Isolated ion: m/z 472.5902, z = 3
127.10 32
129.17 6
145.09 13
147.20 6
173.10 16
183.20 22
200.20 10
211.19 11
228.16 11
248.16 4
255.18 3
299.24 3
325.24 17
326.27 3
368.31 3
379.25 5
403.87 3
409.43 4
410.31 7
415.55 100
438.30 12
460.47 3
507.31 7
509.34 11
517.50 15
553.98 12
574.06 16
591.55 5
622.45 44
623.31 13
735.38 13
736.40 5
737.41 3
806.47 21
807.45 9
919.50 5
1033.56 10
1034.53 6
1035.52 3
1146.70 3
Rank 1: GDPLNIAIDKMTK (99%)
Modified residues: none; Formula: C61H106N16O20S; Precursor mass error: -0.2 ppm; Cleavages seen: 10 of 12; Taxon: Mus musculus; Measured neutral mass: 1414.749 Da; Order taken from the database: G1-D2, I8-D9
Peak identities: 129.17 [y1-H2O], 145.09 [a2], 147.20 [y1], 173.10 [b2], 248.16 [y2], 368.31 [y6++], 379.25 [y3], 403.87 [y7++], 415.55 [y11+++], 460.47 [y8++], 507.31 [y4], 517.50 [y9++], 574.06 [y10++], 622.45 [y11++ or y5], 735.38 [y6], 736.40 [y6 iso1], 806.47 [y7], 807.45 [y7 iso1], 919.50 [y8], 1033.56 [y9], 1034.53 [y9 iso1], 1146.70 [y10]

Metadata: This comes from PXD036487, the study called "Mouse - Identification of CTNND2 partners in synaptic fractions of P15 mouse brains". In terms of species, the sample is from Mus musculus. Sample conditions: strain: Swiss; material: brain synaptic membrane fraction; time: postnatal day 15. Enzyme used for proteolysis: trypsin. MS/MS on Orbitrap Fusion, fragmentation by HCD. Low-resolution MS/MS; allow 0.5 m/z on fragment masses.